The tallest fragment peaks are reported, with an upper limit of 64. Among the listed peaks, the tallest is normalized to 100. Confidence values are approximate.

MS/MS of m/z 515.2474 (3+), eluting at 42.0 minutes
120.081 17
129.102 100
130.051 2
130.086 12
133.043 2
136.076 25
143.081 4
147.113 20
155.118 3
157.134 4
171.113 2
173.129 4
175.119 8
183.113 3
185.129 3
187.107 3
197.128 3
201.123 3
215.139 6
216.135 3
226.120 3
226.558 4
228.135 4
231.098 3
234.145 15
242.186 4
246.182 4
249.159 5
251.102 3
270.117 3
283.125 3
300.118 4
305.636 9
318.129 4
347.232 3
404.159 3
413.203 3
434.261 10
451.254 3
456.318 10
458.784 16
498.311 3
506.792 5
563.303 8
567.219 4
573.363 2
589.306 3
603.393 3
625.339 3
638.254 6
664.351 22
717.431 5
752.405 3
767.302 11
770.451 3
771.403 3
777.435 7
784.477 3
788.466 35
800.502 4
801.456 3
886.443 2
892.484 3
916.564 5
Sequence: C[Carbamidomethyl]KDYAELTESISK
Chance of being right: 99%
Modified residues: carbamidomethylation on C1
Chemical formula: C65H106N16O25S
Precursor error: -2.1 ppm
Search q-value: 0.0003
Protein match: Glycosyl hydrolase-like 10 domain-containing protein (Ferpe_1019, H9UC85)
Peak labels: y1-H2O at 129.102, imm. Y at 136.076, y6 at 664.351, y1 at 147.113, y2 at 234.145, y1-NH3 at 130.086, b6 at 767.302, y4 at 434.261, y5 at 563.303, y7 at 777.435, b5 at 638.254, int(TES) at 318.129, b4 at 567.219, int(TES-H2O) at 300.118, b3 at 404.159, y2-H2O at 216.135, y3 at 347.232, a1 at 133.043
Likely also present: IKANFPLVK, charge 2, m/z 515.33; its peaks: b2 at 242.186, y2 at 246.182, y4 at 456.318, y6 at 717.431, y7 at 788.466, y8 at 916.564

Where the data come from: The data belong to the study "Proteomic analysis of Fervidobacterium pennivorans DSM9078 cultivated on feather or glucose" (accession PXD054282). Sample source (organism): Fervidobacterium pennivorans DSM 9078. Conditions of this sample: strain: DSM 9078; genome: CP003260. Proteins were cut into peptides with trypsin. Data acquired on Orbitrap Exploris 480.